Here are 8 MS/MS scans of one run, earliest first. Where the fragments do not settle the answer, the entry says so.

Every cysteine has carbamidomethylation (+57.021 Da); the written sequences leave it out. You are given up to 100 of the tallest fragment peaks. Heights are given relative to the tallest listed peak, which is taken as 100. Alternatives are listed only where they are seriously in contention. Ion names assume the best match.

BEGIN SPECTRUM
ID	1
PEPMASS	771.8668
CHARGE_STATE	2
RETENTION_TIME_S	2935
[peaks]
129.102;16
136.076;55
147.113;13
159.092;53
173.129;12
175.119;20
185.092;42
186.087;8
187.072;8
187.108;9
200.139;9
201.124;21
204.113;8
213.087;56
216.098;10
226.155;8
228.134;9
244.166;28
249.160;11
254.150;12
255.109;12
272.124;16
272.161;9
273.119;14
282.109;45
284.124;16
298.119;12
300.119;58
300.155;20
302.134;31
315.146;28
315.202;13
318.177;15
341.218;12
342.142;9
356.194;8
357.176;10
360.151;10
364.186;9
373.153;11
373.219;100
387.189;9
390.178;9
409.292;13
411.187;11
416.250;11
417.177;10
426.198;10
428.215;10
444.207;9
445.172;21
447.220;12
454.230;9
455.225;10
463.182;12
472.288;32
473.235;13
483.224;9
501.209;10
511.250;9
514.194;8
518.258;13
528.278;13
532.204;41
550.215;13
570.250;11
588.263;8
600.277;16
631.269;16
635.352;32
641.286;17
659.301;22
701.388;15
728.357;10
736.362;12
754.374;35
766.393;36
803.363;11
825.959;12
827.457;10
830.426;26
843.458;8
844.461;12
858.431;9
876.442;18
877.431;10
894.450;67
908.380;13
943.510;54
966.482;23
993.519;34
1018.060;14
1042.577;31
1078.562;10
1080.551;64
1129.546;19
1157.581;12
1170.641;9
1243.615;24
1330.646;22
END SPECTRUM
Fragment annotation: 175.119 (y1), 373.219 (y3), 472.288 (y4), 635.352 (y5), 766.393 (y6), 894.450 (y7), 993.519 (y8), 1080.551 (y9), 1243.615 (y10), 1330.646 (y11), 213.087 (b2), 300.119 (b3), 463.182 (b4), 550.215 (b5), 908.380 (b8), 356.194 (y3-17), 876.442 (y7-18), 877.431 (y7-17), 282.109 (b3-18), 445.172 (b4-18), 532.204 (b5-18), 631.269 (b6-18), 185.092 (a2), 272.124 (a3), 187.108 (int SV), 200.139 (int VQ-28), 228.134 (int VQ), 136.076 (Y immonium)
Best match: (+26)-DASYSVQMYVPTR
Conf.: 0.90
Close rivals: n/a

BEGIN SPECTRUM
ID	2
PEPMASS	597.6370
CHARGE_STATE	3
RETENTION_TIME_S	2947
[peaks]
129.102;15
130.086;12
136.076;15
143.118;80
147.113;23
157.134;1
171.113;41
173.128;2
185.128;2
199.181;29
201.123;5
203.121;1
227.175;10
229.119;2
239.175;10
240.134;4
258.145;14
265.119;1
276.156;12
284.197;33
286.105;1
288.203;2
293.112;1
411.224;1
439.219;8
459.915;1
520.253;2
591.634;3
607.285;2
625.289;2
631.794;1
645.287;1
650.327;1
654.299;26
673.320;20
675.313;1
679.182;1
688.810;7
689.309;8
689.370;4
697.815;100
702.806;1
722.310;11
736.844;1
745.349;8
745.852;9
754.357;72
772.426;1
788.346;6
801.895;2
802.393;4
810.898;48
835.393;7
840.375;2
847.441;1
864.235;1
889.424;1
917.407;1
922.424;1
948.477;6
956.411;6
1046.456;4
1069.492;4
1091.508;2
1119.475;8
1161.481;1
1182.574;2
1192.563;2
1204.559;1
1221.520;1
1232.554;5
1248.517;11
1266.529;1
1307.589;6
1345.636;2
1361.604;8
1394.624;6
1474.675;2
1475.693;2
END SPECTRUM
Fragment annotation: 147.113 (y1), 276.156 (y2), 439.219 (y3), 673.320 (y5), 788.346 (y6), 1091.508 (y8), 1192.563 (y9), 1307.589 (y10), 654.299 (y10^2+), 1394.624 (y11), 697.815 (y11^2+), 754.357 (y12^2+), 810.898 (y13^2+), 171.113 (b2), 284.197 (b3), 129.102 (y1-18), 130.086 (y1-17), 258.145 (y2-18), 645.287 (y10-18^2+), 688.810 (y11-18^2+), 745.349 (y12-18^2+), 801.895 (y13-18^2+), 802.393 (y13-17^2+), 143.118 (a2), 591.634 (precursor-18^3+), 173.128 (int LS-28), 199.181 (int LL-28), 201.123 (int LS), 227.175 (int LL), 265.119 (int YE-28), 293.112 (int YE), 520.253 (int N(deam)TFR), 136.076 (Y immonium), 689.309 (y11-18^2+ iso1), 745.852 (y12-18^2+ iso1)
Best match: GLLLSN(deam)TFRN(deam)SFYEK
Conf.: 0.99
Close rivals: n/a

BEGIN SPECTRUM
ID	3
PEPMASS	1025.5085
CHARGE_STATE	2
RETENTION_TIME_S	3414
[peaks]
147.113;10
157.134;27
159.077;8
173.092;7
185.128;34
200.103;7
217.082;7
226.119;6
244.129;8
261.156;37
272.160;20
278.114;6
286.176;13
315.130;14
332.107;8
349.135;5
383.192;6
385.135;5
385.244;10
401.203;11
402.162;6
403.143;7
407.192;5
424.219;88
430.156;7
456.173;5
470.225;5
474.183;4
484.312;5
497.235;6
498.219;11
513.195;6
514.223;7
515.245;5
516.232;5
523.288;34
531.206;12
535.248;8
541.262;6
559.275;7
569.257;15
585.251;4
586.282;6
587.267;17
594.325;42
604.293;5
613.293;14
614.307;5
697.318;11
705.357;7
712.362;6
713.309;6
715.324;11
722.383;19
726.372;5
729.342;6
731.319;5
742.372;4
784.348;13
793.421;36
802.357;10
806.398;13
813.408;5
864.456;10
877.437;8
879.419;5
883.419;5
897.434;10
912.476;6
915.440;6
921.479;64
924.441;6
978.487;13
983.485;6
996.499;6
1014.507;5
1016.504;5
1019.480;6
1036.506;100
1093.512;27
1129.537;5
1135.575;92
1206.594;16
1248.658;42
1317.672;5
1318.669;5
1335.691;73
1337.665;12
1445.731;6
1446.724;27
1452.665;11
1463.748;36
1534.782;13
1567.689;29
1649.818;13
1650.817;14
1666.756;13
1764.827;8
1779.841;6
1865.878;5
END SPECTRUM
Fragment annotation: 147.113 (y1), 261.156 (y2), 424.219 (y3), 523.288 (y4), 594.325 (y5), 722.383 (y6), 793.421 (y7), 864.456 (y8), 921.479 (y9), 1036.506 (y10), 1135.575 (y11), 1248.658 (y12), 1335.691 (y13), 1463.748 (y14), 1534.782 (y15), 1649.818 (y16), 1764.827 (y17), 1865.878 (y18), 185.128 (b2), 286.176 (b3), 401.203 (b4), 516.232 (b5), 587.267 (b6), 715.324 (b7), 802.357 (b8), 915.440 (b9), 1014.507 (b10), 1129.537 (b11), 244.129 (y2-17), 407.192 (y3-17), 705.357 (y6-17), 1019.480 (y10-17), 1317.672 (y13-18), 1318.669 (y13-17), 1445.731 (y14-18), 1446.724 (y14-17), 924.441 (y18-18^2+), 383.192 (b4-18), 498.219 (b5-18), 569.257 (b6-18), 697.318 (b7-18), 784.348 (b8-18), 897.434 (b9-18), 996.499 (b10-18), 157.134 (a2), 559.275 (a6), 1016.504 (precursor-18^2+), 200.103 (int AQ), 217.082 (int TD), 278.114 (int YN), 315.130 (int N(deam)AQ), 332.107 (int TDN(deam)), 402.162 (int N(deam)AQS), 403.143 (int TDN(deam)A), 430.156 (int DN(deam)AQ), 1650.817 (y16 iso1)
Best match: ALTDN(deam)AQSLVN(deam)GAAQAVYNK
Conf.: 0.95
Close rivals: n/a

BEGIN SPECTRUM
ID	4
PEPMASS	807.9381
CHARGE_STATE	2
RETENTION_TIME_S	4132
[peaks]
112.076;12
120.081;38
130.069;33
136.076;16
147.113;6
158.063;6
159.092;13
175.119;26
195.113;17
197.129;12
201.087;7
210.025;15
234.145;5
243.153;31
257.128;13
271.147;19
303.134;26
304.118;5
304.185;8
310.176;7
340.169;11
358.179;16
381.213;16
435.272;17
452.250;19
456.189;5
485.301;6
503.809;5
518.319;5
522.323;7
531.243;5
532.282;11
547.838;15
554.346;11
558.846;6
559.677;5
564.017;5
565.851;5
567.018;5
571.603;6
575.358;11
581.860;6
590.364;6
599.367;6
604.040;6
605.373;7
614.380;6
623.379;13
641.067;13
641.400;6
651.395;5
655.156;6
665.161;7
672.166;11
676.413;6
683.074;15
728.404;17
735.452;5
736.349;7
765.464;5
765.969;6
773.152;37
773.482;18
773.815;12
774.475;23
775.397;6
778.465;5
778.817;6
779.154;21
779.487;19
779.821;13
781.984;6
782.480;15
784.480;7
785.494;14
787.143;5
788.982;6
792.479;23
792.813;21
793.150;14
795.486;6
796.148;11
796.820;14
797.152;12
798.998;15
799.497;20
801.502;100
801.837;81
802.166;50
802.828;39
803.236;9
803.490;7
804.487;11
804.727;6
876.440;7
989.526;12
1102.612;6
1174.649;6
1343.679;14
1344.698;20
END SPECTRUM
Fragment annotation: 175.119 (y1), 775.397 (y7), 876.440 (y8), 989.526 (y9), 1102.612 (y10), 201.087 (b2)
Best match: EAIQALLTAIEN(deam)TAR
Conf.: 0.45
Close rivals: n/a

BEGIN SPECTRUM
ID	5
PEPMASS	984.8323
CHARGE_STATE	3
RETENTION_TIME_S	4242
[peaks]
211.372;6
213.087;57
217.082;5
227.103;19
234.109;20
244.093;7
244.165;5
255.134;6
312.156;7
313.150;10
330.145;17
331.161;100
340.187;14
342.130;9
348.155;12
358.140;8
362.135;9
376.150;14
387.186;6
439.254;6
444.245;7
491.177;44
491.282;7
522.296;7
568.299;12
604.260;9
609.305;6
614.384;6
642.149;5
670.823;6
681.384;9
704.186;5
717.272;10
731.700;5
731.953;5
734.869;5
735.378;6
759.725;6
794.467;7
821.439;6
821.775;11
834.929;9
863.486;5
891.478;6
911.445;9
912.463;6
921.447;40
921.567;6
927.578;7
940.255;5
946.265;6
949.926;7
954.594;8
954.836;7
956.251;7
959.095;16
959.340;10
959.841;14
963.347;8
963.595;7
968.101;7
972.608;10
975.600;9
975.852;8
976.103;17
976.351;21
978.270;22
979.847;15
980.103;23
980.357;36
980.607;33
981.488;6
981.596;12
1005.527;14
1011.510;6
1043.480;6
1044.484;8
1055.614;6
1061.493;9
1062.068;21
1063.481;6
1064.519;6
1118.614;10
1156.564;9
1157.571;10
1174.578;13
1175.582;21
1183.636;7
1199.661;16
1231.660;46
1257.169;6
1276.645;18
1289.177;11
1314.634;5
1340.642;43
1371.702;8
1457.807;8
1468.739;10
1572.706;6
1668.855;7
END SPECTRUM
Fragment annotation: 491.282 (y5), 981.488 (y9), 1340.642 (y12), 670.823 (y12^2+), 1468.739 (y13), 734.869 (y13^2+), 1668.855 (y15), 834.929 (y15^2+), 891.478 (y16^2+), 1005.527 (y18^2+), 1062.068 (y19^2+), 1118.614 (y20^2+), 1231.660 (y22^2+), 1289.177 (y23^2+), 213.087 (b2), 376.150 (b3), 491.177 (b4), 717.272 (b6), 1276.645 (y12-64), 1199.661 (y22-64^2+), 1257.169 (y23-64^2+), 358.140 (b3-18), 348.155 (a3), 340.187 (int PEI), 342.130 (int DPE), 568.299 (int PEIID), 681.384 (int PEIIDL)
Best match: (+26)-EGYDPEIIDLISLKPFDM(ox)ETISASVK
Conf.: 0.40
Close rivals: n/a

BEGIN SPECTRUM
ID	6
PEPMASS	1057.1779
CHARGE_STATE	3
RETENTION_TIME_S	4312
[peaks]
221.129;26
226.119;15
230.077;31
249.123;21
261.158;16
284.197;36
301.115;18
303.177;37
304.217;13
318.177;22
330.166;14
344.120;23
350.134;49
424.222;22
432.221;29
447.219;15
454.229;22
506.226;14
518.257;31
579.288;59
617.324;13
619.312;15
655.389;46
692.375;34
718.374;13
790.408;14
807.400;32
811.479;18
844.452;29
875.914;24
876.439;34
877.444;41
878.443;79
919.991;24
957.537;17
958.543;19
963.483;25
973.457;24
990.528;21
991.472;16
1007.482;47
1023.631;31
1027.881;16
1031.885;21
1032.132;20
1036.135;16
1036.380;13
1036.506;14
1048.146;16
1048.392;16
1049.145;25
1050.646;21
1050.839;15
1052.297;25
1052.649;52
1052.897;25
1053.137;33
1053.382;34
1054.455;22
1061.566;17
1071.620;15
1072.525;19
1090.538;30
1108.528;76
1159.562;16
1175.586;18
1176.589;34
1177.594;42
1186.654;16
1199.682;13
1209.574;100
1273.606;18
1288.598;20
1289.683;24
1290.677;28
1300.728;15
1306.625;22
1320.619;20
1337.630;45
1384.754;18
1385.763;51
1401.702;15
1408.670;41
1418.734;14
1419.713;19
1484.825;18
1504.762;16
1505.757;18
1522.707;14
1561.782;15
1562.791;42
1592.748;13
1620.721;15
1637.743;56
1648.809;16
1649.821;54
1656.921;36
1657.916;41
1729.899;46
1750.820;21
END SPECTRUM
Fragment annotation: 303.177 (y2), 432.221 (y3), 579.288 (y4), 692.375 (y5), 807.400 (y6), 878.443 (y7), 1007.482 (y8), 1108.528 (y9), 1209.574 (y10), 1337.630 (y11), 1408.670 (y12), 1522.707 (y13), 1637.743 (y14), 1750.820 (y15), 875.914 (y15^2+), 249.123 (b2), 506.226 (b5), 619.312 (b6), 991.472 (b10), 1090.538 (b11), 1306.625 (b13), 1419.713 (b14), 1320.619 (y11-17), 1620.721 (y14-17), 973.457 (b10-18), 1072.525 (b11-18), 1159.562 (b12-18), 1288.598 (b13-18), 1401.702 (b14-18), 221.129 (a2), 963.483 (a10), 301.115 (int N(deam)NA), 330.166 (int SEI)
Best match: TFAGELGDSLVSEILN(deam)NAQTTEADIFEQR
Conf.: 0.60
Close rivals: TFAGELGDSLVSEILNN(deam)AQTTEADIFEQR (prob. 0.25)

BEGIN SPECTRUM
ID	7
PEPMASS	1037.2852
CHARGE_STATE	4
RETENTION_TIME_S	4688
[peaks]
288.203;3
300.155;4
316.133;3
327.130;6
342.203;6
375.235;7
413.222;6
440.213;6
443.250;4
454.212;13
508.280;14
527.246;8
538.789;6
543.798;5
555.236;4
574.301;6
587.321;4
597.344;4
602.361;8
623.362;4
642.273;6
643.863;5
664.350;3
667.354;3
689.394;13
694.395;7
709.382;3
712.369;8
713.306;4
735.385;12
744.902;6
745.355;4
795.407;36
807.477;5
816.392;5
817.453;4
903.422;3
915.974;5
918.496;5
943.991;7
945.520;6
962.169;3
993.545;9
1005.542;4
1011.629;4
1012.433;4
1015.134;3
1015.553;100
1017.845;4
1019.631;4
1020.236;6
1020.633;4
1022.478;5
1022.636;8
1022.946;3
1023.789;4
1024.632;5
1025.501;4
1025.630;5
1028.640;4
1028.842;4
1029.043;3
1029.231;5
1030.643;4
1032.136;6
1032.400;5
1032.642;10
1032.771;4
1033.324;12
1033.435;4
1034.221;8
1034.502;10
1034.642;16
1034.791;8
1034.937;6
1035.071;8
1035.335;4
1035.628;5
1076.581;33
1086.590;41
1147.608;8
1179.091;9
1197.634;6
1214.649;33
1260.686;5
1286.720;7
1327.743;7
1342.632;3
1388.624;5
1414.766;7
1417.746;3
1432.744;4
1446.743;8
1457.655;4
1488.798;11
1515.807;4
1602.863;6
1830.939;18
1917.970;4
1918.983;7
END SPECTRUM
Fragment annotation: 288.203 (y2), 375.235 (y3), 602.361 (y6), 689.394 (y7), 817.453 (y8), 918.496 (y9), 1015.553 (y10), 508.280 (y10^2+), 1086.590 (y11), 543.798 (y11^2+), 1214.649 (y12), 1327.743 (y13), 1414.766 (y14), 1515.807 (y15), 1830.939 (y18), 915.974 (y18^2+), 1917.970 (y19), 1179.091 (y23^2+), 342.203 (b3), 667.354 (b6), 795.407 (b7), 1005.542 (b9), 1076.581 (b10), 1286.720 (b12), 1417.746 (b13), 1488.798 (b14), 300.155 (int IAD), 316.133 (int SPM), 327.130 (int PDN), 413.222 (int APLM), 440.213 (int PDNL), 454.212 (int PPMQ), 527.246 (int PDNLS), 597.344 (int PLMAIA), 623.362 (int PLAPLM), 664.350 (int PPMQPL), 1918.983 (y19 iso1)
Best match: VELPPMQPLAPLMAIADPDNLSPMSTSIQAPTQSGGLSLR picked at isotope +2
Conf.: 0.99
Close rivals: n/a

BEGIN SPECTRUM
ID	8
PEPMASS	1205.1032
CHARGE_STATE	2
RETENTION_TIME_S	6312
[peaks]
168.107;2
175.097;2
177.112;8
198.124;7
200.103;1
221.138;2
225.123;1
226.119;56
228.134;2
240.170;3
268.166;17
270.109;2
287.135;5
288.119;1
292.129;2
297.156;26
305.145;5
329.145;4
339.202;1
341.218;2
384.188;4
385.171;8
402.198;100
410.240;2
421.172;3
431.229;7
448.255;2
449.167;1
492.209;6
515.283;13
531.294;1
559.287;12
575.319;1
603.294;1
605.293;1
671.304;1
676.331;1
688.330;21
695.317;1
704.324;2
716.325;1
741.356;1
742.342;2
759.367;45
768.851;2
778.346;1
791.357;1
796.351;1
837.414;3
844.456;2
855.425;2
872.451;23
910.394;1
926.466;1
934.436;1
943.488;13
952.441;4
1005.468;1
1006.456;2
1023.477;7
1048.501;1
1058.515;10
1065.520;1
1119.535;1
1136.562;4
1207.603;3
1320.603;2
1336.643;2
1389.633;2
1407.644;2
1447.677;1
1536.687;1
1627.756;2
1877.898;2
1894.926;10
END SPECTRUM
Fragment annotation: 305.145 (y3), 402.198 (y4), 515.283 (y5), 268.166 (b2), 431.229 (b3), 559.287 (b4), 688.330 (b5), 759.367 (b6), 872.451 (b7), 943.488 (b8), 1058.515 (b9), 1320.603 (b11), 1407.644 (b12), 1894.926 (b16), 287.135 (y3-18), 288.119 (y3-17), 384.188 (y4-18), 385.171 (y4-17), 671.304 (b5-17), 741.356 (b6-18), 742.342 (b6-17), 855.425 (b7-17), 926.466 (b8-17), 1389.633 (b12-18), 1536.687 (b13-18), 1877.898 (b16-17), 240.170 (a2), 531.294 (a4), 844.456 (a7), 198.124 (int PQ-28), 200.103 (int QA), 226.119 (int PQ), 228.134 (int LN), 292.129 (int QY), 297.156 (int PQA), 329.145 (int QEA), 339.202 (int LPQ), 341.218 (int LNL), 410.240 (int LPQA), 421.172 (int YQE), 449.167 (int ADFD), 492.209 (int YQEA)
Best match: (+26)-IQYQEALADFDSFLNLLPQAS
Conf.: 0.85
Close rivals: n/a

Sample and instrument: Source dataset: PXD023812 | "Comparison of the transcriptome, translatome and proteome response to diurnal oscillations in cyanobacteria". The sample is from Synechocystis sp. PCC 6803 substr. GT-I. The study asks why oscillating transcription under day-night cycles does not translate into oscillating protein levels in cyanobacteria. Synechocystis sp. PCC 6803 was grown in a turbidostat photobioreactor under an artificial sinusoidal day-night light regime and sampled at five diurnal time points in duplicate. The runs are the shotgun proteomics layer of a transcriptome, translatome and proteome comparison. Sample conditions: strain: PCC 6803 substrain GT-I; material: cells; medium: BG-11; setting: turbidostat photobioreactor, artificial day-night light regime, 7% CO2. The protein sample was treated with trypsin for digestion. Acquired on Q Exactive HF with HCD.